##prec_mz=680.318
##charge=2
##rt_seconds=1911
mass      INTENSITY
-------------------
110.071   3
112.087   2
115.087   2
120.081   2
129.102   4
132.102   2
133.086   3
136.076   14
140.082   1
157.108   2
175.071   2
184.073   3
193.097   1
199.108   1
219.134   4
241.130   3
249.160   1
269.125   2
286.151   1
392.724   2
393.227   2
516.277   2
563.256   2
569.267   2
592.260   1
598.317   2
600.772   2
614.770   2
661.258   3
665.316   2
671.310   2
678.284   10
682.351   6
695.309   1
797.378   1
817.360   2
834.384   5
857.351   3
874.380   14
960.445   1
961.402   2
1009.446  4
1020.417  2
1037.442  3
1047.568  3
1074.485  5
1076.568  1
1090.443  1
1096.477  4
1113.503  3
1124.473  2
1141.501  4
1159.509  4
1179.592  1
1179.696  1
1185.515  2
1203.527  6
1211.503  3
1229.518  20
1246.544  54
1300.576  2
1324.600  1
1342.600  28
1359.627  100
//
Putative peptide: RENYDRGYSSL
Assignment confidence: 99%
Formula: C57H86N18O21; Monoisotopic mass: 1358.6215 Da; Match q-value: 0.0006; Source protein: Probable ATP-dependent RNA helicase DDX5 (DDX5, P17844); Protein positions: 511-521
Interpreted peaks: y1 (132.102), y2 (219.134), y6 (682.351), y7 (797.378), y8 (960.445), y9 (1074.485), y10 (1203.527), b2 (286.151), b4 (563.256), b5 (678.284), b6 (834.384), b9 (1141.501), b10++ (614.770), y10-H2O (1185.515), b2-NH3 (269.125), b5-NH3 (661.258), b6-NH3 (817.360), b7-NH3 (874.380), b8-NH3 (1037.442), b9-NH3 (1124.473), b10-NH3 (1211.503), a9 (1113.503), precursor-H2O++ (671.310), precursor (1359.627), Imm-R-NH3 (112.087), Imm-Y (136.076)

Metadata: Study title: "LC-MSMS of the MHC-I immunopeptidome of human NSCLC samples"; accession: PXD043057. Origin (species): Homo sapiens. These are peptides measured without any protease digest. Instrument: orbitrap.